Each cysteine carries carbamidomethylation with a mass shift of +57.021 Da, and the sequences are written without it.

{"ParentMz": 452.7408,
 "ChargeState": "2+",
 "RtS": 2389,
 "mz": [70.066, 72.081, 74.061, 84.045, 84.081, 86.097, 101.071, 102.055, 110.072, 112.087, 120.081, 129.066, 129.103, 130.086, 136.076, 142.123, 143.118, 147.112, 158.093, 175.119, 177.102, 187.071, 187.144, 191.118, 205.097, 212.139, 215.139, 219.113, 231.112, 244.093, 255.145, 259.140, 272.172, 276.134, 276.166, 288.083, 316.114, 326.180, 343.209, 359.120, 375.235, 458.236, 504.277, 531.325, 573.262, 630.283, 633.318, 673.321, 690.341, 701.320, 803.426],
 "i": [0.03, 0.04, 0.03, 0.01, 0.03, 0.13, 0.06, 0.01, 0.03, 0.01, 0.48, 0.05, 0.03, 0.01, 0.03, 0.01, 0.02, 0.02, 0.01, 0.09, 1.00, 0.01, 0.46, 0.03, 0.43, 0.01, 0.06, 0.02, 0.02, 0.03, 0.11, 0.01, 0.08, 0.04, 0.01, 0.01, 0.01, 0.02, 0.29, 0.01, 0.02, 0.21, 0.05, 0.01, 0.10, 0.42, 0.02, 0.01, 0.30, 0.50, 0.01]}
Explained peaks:
y1: 175.119
y2: 276.166
y3: 375.235
y4: 504.277
y5: 633.318
y6: 690.341
y7: 803.426
b2: 215.139
y1-NH3: 158.093
y2-NH3: 259.140
y6-NH3: 673.321
a1: 74.061
a2: 187.144
internal-GEE: 316.114
imm V: 72.081
imm E-H2O: 84.045
imm L/I: 86.097
imm E: 102.055
imm R-NH3: 112.087
Top hit: TLGEEVTR [high, 99%]
Mods: none | Molecular formula: C37H65N11O15 | Monoisotopic mass: 903.4662 Da | Matched intensity: 24% | Bond coverage: 7 of 7 | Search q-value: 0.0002 | Protein: Spectrin beta chain (Sptbn2, Q68FG2) | Protein positions: 1126-1133 | Precursor neutral mass: 903.467 Da | Order not shown by the fragments: none

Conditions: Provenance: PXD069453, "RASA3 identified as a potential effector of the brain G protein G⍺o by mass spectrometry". Species sampled: Mus musculus. Sample conditions: material: whole brain lysate immunoprecipitate; treatment: anti-Gαo IP, GDP; dose: 100 µM nucleotide; extract: gel plug in-gel tryptic digest. Digestion: trypsin. The instrument used was Q Exactive Plus.